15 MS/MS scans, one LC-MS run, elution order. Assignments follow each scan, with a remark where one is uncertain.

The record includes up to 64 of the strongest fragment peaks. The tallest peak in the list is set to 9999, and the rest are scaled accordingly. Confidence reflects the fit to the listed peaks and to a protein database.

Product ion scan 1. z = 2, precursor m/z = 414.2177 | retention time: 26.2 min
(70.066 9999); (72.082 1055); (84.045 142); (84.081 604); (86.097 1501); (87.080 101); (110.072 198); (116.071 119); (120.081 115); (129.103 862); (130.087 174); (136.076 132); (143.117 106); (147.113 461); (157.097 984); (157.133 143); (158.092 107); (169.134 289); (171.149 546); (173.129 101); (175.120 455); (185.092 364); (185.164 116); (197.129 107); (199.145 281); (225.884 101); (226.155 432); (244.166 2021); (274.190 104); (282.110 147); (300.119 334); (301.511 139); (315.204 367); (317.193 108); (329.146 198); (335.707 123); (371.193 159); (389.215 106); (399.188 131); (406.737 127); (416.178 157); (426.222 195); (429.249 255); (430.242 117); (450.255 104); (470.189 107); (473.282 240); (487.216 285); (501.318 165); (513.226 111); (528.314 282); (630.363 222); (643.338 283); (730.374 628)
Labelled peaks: 70.066: Imm-P; 72.082: Imm-V; 84.081: Imm-K-NH3; 129.103: y(1)-H2O; 130.087: y(1)-NH3; 147.113: y(1); 157.097: a(2); 185.092: b(2); 226.155: y(2)-H2O; 244.166: y(2); 282.110: b(3)-H2O; 300.119: b(3); 315.204: y(3); 329.146: internal DVN; 371.193: a(4); 399.188: b(4); 416.178: internal SDVN; 429.249: y(4); 513.226: b(5); 528.314: y(5); 643.338: y(6); 730.374: y(7)
Hits:
- PSDVNAPK - almost certain, 99%

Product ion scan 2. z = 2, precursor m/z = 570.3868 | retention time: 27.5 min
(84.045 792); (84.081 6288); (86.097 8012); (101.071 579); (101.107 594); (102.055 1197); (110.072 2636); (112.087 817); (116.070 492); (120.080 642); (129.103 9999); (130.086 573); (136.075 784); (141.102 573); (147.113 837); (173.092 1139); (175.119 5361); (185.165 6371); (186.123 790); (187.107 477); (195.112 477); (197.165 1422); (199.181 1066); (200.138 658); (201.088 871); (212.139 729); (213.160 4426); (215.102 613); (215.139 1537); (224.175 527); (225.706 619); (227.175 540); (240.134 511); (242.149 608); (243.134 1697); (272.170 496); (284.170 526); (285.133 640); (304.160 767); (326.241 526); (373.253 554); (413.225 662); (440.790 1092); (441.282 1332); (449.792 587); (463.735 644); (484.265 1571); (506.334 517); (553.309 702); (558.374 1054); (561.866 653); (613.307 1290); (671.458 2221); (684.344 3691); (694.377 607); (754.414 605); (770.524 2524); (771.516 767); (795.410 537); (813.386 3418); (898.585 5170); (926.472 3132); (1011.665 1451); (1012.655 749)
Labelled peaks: 84.045: Imm-Q-NH3; 84.081: Imm-K-NH3; 86.097: Imm-L/I; 101.071: Imm-Q; 101.107: a(1); 112.087: Imm-R-NH3; 175.119: y(1); 224.175: b(2)-H2O; 373.253: y(3); 441.282: y(7)-NH3 2+; 449.792: y(7) 2+; 506.334: y(8) 2+; 558.374: y(4); 561.866: prec-NH3 2+; 671.458: y(5); 770.524: y(6); 898.585: y(7); 1011.665: y(8)
Hits:
- KIQVIK(cam)VVR - highly likely, 90%

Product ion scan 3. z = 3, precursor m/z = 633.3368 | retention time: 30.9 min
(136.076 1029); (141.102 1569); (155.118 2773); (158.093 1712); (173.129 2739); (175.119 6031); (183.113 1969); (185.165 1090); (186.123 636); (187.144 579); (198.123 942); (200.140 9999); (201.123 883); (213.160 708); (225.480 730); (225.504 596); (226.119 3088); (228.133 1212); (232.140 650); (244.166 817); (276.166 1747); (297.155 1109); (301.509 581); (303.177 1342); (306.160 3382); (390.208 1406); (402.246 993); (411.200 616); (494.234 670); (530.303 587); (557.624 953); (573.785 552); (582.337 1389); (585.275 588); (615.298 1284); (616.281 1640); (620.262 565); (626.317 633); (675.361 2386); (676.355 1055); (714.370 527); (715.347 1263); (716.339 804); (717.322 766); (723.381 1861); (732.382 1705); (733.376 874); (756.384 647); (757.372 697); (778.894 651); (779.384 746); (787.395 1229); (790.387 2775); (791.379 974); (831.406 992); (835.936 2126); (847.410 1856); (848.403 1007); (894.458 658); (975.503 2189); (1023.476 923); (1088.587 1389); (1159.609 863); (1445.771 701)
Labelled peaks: 158.093: y(1)-NH3; 175.119: y(1); 200.140: a(2); 228.133: b(2); 297.155: internal PQA; 411.200: internal PQAN; 557.624: y(14) 3+; 676.355: b(13) 2+; 714.370: y(12)-H2O 2+; 715.347: y(5)-H2O; 716.339: y(5)-NH3; 723.381: y(12) 2+; 733.376: y(5); 778.894: y(13)-NH3 2+; 787.395: y(13) 2+; 835.936: y(14) 2+; 847.410: y(6); 975.503: y(7); 1088.587: y(8); 1159.609: y(9); 1445.771: y(12)
Hits:
- NIPQANTALKNGEWK(cm)R - more likely than not, 70%
- none of these - less likely, 30%

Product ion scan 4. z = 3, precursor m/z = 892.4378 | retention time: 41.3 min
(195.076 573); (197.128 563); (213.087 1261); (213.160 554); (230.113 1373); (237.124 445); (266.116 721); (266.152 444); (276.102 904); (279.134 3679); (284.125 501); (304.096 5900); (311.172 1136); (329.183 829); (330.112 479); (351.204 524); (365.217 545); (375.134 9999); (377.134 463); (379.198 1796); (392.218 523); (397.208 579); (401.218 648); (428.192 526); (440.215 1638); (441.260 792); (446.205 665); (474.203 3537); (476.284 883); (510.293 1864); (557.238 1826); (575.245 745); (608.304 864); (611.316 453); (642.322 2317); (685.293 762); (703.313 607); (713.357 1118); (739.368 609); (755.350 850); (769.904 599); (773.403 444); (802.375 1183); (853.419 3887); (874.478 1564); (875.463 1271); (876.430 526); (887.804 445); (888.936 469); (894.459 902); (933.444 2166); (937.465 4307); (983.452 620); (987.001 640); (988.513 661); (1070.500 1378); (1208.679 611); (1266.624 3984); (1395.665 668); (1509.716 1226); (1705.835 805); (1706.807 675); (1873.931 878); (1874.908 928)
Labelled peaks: 197.128: internal VP; 230.113: internal TQ; 266.152: internal PAP; 276.102: a(2); 304.096: b(2); 311.172: internal PVN; 329.183: internal VTQ; 365.217: internal VPAP; 375.134: b(3); 401.218: y(3); 440.215: internal PVNE; 446.205: a(4); 474.203: b(4); 557.238: b(5)-H2O; 575.245: b(5); 608.304: internal PAPVNE; 642.322: y(6); 685.293: b(6)-H2O; 703.313: b(6); 713.357: y(7); 755.350: y(14) 2+; 802.375: b(7); 853.419: y(16) 2+; 876.430: y(8); 888.936: y(17) 2+; 933.444: y(9); 937.465: y(18) 2+; 987.001: y(19) 2+; 1070.500: y(10); 1266.624: y(12); 1395.665: y(13); 1509.716: y(14); 1705.835: y(16); 1873.931: y(18)
Hits:
- (cam)-MDAVTQVPAPVNEPVHGYAPGSPER - more likely than not, 75%
- none of these - less likely, 25%

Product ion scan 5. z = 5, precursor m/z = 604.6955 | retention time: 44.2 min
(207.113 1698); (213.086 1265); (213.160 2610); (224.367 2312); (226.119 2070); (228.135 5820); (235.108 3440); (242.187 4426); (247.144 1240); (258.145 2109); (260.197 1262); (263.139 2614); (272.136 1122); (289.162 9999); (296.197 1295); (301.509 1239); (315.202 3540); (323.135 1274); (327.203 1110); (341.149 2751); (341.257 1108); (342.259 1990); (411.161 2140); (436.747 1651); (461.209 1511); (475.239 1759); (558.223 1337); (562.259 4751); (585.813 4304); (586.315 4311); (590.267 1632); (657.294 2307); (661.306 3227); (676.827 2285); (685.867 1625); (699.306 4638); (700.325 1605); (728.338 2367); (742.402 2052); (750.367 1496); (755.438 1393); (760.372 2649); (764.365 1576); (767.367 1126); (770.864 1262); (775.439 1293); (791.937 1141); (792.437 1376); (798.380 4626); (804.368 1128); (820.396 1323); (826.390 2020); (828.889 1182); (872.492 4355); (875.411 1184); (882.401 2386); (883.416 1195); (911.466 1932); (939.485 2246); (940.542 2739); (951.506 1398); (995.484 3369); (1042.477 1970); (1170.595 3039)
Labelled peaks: 258.145: b(3); 272.136: y(2)-NH3; 289.162: y(2); 411.161: internal SDAH; 461.209: y(4); 562.259: y(5); 676.827: y(12) 2+; 699.306: y(6); 728.338: b(7); 764.365: y(20) 3+; 770.864: y(14) 2+; 798.380: y(7); 826.390: y(15)-NH3 2+; 883.416: y(16)-NH3 2+; 911.466: y(8); 995.484: y(9)-NH3
Hits:
- VASDAHFVFFN(deam)NKSTPDQTIVHTGDNR via the M+1 peak - about even, 45%
- VASDAHFVFFNN(deam)KSTPDQTIVHTGDNR via the M+1 peak - about even, 40%
- none of these - less likely, 15%

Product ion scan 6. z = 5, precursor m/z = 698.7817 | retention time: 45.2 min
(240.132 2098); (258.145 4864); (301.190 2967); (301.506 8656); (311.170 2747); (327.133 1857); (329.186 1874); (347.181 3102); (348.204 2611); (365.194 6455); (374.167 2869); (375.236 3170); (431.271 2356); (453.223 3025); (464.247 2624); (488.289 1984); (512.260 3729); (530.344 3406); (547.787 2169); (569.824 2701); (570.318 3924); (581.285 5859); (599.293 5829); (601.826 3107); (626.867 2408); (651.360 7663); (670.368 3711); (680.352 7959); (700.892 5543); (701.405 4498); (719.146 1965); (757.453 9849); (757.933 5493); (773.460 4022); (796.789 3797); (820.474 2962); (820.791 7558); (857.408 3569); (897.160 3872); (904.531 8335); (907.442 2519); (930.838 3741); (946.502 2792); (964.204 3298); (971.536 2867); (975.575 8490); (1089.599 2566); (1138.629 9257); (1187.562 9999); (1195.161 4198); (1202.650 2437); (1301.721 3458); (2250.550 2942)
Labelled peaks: 348.204: internal PIH; 374.167: b(4); 375.236: y(3); 601.826: y(10) 2+; 651.360: y(11) 2+; 700.892: y(12) 2+; 773.460: y(7); 796.789: y(21) 3+; 820.474: y(22) 3+; 897.160: y(24) 3+; 930.838: y(25) 3+; 971.536: y(17) 2+; 1089.599: y(19) 2+; 1202.650: y(10); 1301.721: y(11)
Hits:
- GSQTGGIVTTEAPIHVSNVQLVVEK(cam)DGNKVVTR - less likely, 25%
- GSQTGGIVTTEAPIHVSNVQLVVE(cam)KDGNKVVTR - less likely, 5%
- GSQTGGIVTTEAPIHVSNVQLVVEKD(cam)GNKVVTR - less likely, 5%
- none of these - more likely than not, 65%
Same sequence; the site is what is uncertain.

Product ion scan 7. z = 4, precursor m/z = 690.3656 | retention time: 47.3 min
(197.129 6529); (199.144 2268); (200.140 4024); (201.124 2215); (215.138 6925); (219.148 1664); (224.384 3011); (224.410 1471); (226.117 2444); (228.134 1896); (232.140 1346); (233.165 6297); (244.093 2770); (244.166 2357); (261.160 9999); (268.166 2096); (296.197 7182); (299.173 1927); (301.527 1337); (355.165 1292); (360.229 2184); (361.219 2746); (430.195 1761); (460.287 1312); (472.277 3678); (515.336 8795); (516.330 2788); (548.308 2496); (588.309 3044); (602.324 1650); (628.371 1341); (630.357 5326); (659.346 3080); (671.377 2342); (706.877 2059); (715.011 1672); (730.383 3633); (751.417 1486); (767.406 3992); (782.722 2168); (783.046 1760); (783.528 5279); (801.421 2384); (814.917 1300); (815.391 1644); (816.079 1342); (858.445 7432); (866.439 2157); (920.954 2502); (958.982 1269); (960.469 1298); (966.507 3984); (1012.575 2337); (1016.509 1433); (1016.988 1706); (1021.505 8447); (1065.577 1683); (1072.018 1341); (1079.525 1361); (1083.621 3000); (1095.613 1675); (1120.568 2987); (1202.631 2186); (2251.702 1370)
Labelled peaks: 197.129: b(2)-H2O; 215.138: b(2); 232.140: y(2); 296.197: b(3)-H2O; 299.173: internal VAQ; 430.195: internal SVQD; 515.336: y(5); 630.357: y(6); 767.406: y(7); 782.722: y(21) 3+; 958.982: y(17) 2+; 966.507: y(9); 1016.509: y(18) 2+; 1065.577: y(10); 1072.018: y(19)-NH3 2+; 1202.631: y(11)
Hits:
- LTVVSVQDWDDKAVHVAQHN(deam)ALVGR - highly likely, 90%

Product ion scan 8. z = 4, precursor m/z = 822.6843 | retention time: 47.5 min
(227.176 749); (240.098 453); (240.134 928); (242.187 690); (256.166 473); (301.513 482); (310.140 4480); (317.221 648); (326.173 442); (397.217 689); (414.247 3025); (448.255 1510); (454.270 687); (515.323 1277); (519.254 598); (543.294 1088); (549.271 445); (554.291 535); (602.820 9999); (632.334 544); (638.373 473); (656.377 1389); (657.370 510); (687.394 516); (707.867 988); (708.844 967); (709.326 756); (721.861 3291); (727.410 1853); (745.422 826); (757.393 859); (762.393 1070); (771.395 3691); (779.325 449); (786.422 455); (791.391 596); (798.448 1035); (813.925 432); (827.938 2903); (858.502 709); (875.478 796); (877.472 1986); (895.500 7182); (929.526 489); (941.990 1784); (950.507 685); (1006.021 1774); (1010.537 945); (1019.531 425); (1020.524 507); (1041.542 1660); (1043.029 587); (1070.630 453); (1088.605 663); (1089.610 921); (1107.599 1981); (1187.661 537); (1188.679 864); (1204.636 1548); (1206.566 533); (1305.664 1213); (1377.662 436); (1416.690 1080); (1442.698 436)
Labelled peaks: 240.134: internal PAA; 256.166: internal AAI; 310.140: internal PPD; 397.217: y(4)-NH3; 414.247: y(4); 448.255: y(9) 2+; 543.294: y(5); 549.271: internal PPDPAA; 554.291: y(11) 2+; 602.820: y(12) 2+; 656.377: y(6); 721.861: b(15) 2+; 727.410: y(7); 762.393: b(8); 771.395: b(16) 2+; 798.448: y(8); 827.938: b(17) 2+; 875.478: b(9); 877.472: b(18) 2+; 895.500: y(9); 941.990: b(19) 2+; 1006.021: b(20) 2+; 1010.537: y(10); 1019.531: b(11); 1041.542: b(21) 2+; 1204.636: y(12); 1305.664: b(14)
Hits:
- RAGVSSFGISGTNAHVIVEQAPPDPAAIEPAAR via the M+2 peak - almost certain, 99%

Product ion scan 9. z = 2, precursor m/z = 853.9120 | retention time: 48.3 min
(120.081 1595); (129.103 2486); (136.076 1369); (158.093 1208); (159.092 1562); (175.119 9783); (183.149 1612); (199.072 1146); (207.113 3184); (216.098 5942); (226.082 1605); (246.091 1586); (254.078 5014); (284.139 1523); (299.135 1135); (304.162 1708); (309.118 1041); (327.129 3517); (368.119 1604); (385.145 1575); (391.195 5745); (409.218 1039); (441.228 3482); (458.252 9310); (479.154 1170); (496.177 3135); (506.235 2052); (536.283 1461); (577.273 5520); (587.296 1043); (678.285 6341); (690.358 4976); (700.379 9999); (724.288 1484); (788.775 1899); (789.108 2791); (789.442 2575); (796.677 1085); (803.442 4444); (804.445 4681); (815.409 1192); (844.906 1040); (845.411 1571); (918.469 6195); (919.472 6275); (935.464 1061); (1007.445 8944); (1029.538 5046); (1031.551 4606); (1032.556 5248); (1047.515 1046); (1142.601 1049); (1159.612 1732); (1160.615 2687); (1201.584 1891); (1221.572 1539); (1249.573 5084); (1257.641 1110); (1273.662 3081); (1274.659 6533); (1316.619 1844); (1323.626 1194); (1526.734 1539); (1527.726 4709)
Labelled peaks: 120.081: Imm-F; 158.093: y(1)-NH3; 159.092: Imm-W; 175.119: y(1); 207.113: a(2); 441.228: y(3)-NH3; 458.252: y(3); 506.235: b(4); 678.285: b(6); 700.379: y(5); 815.409: y(6); 844.906: prec-H2O 2+; 845.411: prec-H2O 2+ M+1; 1007.445: b(9); 1029.538: y(8); 1201.584: y(10); 1221.572: a(11); 1249.573: b(11); 1316.619: y(11)
Hits:
- SFRDGDTIDVE(me)PWR - more likely than not, 80%
- none of these - less likely, 20%

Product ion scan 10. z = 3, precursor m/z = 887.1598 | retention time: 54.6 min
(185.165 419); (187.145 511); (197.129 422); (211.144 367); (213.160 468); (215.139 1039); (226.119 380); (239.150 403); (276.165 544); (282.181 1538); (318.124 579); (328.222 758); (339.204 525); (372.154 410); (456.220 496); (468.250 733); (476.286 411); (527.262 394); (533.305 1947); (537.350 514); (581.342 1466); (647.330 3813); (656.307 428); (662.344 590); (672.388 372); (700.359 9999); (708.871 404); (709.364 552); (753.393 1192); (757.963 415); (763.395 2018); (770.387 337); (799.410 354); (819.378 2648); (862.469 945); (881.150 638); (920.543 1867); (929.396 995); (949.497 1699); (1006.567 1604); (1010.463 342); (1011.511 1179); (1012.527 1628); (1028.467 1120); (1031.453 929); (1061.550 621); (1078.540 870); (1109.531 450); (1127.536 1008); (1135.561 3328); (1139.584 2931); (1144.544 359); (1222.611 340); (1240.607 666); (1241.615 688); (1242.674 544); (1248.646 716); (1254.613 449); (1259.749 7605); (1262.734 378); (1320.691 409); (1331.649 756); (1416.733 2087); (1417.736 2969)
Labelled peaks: 185.165: internal VL-CO; 197.129: b(2); 211.144: internal LP; 213.160: internal VL; 226.119: internal PQ; 282.181: internal PAL; 318.124: y(2)-NH3; 537.350: b(5); 647.330: y(6); 700.359: y(13) 2+; 757.963: b(14) 2+; 819.378: y(8); 881.150: prec-NH3 3+; 920.543: b(17) 2+; 1006.567: b(19) 2+; 1031.453: y(10); 1061.550: y(20) 2+; 1144.544: y(11); 1242.674: b(24) 2+; 1259.749: b(12)
Hits:
- VPALRPQVAVLDVRLPDGDGVGVC(cam)R via the M+1 peak - highly likely, 90%

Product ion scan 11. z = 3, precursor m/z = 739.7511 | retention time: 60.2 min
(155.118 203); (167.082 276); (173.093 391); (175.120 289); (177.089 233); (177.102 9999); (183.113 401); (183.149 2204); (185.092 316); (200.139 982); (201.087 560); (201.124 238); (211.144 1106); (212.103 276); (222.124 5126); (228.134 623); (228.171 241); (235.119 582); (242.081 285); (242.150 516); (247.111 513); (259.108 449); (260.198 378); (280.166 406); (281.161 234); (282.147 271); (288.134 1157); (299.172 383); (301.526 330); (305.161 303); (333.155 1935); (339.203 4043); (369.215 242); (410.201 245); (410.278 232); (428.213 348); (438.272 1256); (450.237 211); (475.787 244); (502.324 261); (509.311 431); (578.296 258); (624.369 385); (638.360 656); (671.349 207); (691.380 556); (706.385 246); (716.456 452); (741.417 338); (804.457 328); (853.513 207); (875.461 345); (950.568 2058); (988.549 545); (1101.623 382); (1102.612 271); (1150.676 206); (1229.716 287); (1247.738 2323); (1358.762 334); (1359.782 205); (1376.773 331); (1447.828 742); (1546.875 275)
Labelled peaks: 167.082: internal PS-H2O; 173.093: internal AE-CO; 177.102: a(1); 183.113: internal SL-H2O; 183.149: internal PI-CO; 185.092: internal PS; 200.139: internal QV-CO; 201.087: internal AE; 201.124: internal SL; 211.144: internal PI; 228.134: internal QV; 235.119: internal PH; 242.150: internal IQ; 260.198: y(2); 299.172: internal QVA; 305.161: a(2); 333.155: b(2); 339.203: internal QPI; 428.213: internal QVAE; 438.272: internal PIQV; 475.787: y(8) 2+; 502.324: y(4); 509.311: internal PIQVA; 578.296: internal PHTIE; 624.369: y(11) 2+; 671.349: b(5); 691.380: internal PHTIEI; 716.456: y(6); 853.513: y(7); 950.568: y(8); 1150.676: y(10); 1229.716: y(11)-H2O; 1247.738: y(11); 1358.762: y(12)-H2O; 1376.773: y(12); 1447.828: y(13); 1546.875: y(14)
Hits:
- (cam)-FQPIQVAEPSLPHTIEILK - more likely than not, 75%
- none of these - less likely, 25%

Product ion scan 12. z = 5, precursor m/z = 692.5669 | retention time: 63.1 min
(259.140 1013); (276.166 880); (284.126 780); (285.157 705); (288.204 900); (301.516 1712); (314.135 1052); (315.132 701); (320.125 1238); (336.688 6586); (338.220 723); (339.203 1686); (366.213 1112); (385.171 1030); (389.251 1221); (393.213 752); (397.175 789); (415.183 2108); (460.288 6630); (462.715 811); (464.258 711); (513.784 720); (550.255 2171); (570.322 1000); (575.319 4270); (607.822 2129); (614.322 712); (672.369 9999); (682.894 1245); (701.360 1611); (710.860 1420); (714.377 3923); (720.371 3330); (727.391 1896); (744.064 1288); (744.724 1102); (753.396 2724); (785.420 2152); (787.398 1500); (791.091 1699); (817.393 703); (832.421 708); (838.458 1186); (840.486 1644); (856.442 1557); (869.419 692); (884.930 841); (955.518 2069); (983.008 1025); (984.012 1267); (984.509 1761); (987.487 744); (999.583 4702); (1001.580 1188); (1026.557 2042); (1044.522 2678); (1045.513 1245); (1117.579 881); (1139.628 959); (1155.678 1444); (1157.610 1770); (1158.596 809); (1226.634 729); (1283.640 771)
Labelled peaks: 259.140: y(2)-NH3; 276.166: y(2); 284.126: internal PDA; 285.157: internal NLG; 314.135: internal TDP; 336.688: y(6) 2+; 389.251: y(3); 393.213: b(7) 2+; 415.183: internal PTTD; 460.288: y(4); 575.319: y(5); 672.369: y(6); 701.360: b(20) 3+; 710.860: b(14) 2+; 714.377: b(6); 720.371: b(21) 3+; 753.396: b(22) 3+; 785.420: b(7); 787.398: y(7); 791.091: b(23) 3+; 832.421: b(16)-NH3 2+; 838.458: b(8)-H2O; 856.442: b(8); 983.008: b(19) 2+; 984.509: b(10); 1226.634: b(12); 1283.640: b(13)
Hits:
- TREVLDAAAGLEGHIFNLGHGVLPTTDPDALTR via the M+2 peak - almost certain, 98%

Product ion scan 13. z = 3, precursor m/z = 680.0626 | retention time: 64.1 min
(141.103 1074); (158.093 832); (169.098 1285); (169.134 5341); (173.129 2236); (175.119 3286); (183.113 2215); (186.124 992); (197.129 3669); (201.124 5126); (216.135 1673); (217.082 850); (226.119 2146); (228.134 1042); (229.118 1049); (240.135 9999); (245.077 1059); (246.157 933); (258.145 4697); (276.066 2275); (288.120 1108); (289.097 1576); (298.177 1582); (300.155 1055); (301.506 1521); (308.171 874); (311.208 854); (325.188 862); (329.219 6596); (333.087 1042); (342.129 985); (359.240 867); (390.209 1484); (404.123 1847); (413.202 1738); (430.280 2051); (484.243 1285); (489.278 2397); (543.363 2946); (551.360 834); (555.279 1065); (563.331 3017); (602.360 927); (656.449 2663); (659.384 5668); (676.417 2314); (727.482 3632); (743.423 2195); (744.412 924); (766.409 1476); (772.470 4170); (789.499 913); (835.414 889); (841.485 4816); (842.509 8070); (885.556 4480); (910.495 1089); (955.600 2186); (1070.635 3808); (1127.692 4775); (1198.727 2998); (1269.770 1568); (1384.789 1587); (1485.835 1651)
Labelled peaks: 158.093: y(1)-NH3; 169.134: internal VP-CO; 173.129: a(2); 175.119: y(1); 183.113: b(2)-H2O; 197.129: internal VP; 201.124: b(2); 217.082: internal TD; 240.135: b(3)-H2O; 258.145: b(3); 288.120: internal TDA; 298.177: internal PVT; 390.209: y(3); 413.202: internal PVTD; 484.243: internal PVTDA; 489.278: y(4); 555.279: internal PVTDAA; 602.360: y(5); 659.384: y(6); 743.423: y(14) 2+; 772.470: y(7); 841.485: y(16) 2+; 885.556: y(8); 1127.692: y(10); 1198.727: y(11); 1269.770: y(12); 1384.789: y(13); 1485.835: y(14)
Hits:
- ISGVPVTDAAGK(cam)LLGIVTNR - more likely than not, 75%
- none of these - less likely, 25%

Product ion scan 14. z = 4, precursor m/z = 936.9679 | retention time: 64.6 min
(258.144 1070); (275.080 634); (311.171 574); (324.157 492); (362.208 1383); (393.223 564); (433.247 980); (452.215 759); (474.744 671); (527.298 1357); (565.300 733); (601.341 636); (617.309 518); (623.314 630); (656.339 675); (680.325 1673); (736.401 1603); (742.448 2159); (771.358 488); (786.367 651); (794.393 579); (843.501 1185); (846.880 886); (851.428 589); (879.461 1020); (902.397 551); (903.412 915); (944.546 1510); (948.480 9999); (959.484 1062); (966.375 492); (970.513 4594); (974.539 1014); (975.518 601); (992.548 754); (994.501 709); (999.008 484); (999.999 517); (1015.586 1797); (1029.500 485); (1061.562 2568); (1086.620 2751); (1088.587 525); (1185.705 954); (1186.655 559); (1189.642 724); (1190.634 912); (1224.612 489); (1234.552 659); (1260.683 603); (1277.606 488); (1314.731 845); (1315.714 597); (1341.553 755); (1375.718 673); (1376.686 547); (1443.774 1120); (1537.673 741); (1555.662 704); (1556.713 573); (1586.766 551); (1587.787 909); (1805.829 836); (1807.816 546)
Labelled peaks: 275.080: b(2); 324.157: internal PPE; 393.223: y(3); 452.215: internal PPEQ; 474.744: y(8) 2+; 565.300: internal PPEQL; 623.314: y(5); 680.325: internal PPEQLD; 736.401: y(6); 846.880: b(15) 2+; 851.428: y(7); 903.412: b(16) 2+; 948.480: y(8); 966.375: b(9); 970.513: y(17) 2+; 1061.562: y(9); 1189.642: y(10); 1234.552: b(22)-NH3 2+; 1260.683: y(11); 1341.553: b(12); 1375.718: y(12); 1537.673: b(14)-H2O; 1555.662: b(14); 1805.829: b(16)
Hits:
- (cam)-GC(cam)GPEGDHVFLDLTHLPPEQLDAKLPDITEFAR - less likely, 15%
- GC(cam)GPEGDH(cam)VFLDLTHLPPEQLDAKLPDITEFAR - less likely, 10%
- none of these - more likely than not, 75%
Same sequence; the site is what is uncertain.

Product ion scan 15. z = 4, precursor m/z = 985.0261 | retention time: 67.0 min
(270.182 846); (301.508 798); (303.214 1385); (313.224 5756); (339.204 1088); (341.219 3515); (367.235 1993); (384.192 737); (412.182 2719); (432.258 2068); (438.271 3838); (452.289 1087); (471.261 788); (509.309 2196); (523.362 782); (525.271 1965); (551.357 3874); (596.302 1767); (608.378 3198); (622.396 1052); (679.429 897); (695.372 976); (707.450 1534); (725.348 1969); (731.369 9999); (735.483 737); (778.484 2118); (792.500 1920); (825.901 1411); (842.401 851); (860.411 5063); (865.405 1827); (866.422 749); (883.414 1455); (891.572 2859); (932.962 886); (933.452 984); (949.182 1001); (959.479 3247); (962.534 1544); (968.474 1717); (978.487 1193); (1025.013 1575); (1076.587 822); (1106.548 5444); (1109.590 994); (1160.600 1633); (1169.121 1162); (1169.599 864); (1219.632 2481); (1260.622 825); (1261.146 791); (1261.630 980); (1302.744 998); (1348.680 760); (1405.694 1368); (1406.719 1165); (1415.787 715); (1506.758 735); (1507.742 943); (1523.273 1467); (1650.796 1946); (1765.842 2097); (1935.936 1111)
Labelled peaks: 270.182: internal LGV; 303.214: y(2); 313.224: a(4); 339.204: internal ALPG; 341.219: b(4); 367.235: internal LGVP; 412.182: internal PGAGE; 432.258: y(3); 438.271: b(5); 509.309: b(6); 525.271: internal PGAGEI; 551.357: internal PAVVAL; 608.378: b(7); 707.450: b(8); 731.369: y(6); 778.484: b(9); 825.901: y(15) 2+; 842.401: y(7)-H2O; 860.411: y(7); 883.414: y(16) 2+; 891.572: b(10); 932.962: y(17) 2+; 959.479: y(8); 968.474: y(18) 2+; 1025.013: y(19) 2+; 1106.548: y(9); 1160.600: y(22) 2+; 1219.632: y(10); 1260.622: y(24) 2+; 1302.744: b(15); 1348.680: y(11); 1405.694: y(12); 1506.758: y(13); 1650.796: y(15); 1765.842: y(16); 1935.936: y(18)
Hits:
- ALGVPAVVALPGAGEIAEGTLIAVDGSTGEIFVEPSDEKR via the M+2 peak - almost certain, 99%

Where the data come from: Species: Streptomyces peucetius subsp. caesius. Enzymatic digestion was performed using trypsin. The measurements used Q Exactive HF as the mass spectrometer and HCD for fragmentation.